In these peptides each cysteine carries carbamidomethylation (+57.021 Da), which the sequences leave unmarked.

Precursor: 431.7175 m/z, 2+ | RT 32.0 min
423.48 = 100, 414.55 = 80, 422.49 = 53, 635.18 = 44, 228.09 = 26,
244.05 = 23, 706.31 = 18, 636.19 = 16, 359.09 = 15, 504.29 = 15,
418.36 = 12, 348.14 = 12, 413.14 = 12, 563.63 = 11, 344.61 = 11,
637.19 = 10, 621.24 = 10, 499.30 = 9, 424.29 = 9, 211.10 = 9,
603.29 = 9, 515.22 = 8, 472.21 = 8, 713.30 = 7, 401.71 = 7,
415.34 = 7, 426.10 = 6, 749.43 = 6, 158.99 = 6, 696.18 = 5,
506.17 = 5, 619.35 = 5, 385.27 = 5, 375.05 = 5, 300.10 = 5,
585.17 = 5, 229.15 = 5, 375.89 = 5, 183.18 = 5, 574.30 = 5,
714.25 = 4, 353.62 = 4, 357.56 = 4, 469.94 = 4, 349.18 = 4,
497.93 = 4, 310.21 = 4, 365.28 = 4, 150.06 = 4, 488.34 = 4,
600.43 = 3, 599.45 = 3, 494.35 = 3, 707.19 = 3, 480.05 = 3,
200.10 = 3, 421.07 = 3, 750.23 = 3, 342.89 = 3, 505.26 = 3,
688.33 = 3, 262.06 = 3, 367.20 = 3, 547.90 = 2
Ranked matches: {"LNMRPTM": "very likely"}
Modifications: none; Calculated monoisotopic mass: 861.4201 Da; Matched intensity: 46%; Bond coverage: 4 of 6; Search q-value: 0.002; Observed mass: 861.420 Da; Stretches of unproven order: L1-N2, P5-T6
Fragment matches:
150.06  y(1)
200.10  a(2)
211.10  b(2)-NH3
228.09  b(2)
348.14  y(3)
359.09  b(3)
422.49  parent-H2O^2
423.48  parent-NH3^2
504.29  y(4)
505.26  y(4) M+1
515.22  b(4)
635.18  y(5)
636.19  y(5) M+1
713.30  b(6)
714.25  b(6) M+1

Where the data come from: Untargeted LC-MS runs of samples labelled Opuntia (prickly pear cactus), in two groups coded E and EndoR that were acquired on different occasions. The proteins had been digested by trypsin. Fragmentation mode: CID. Fragments were measured at unit resolution, so match them within 0.5 m/z.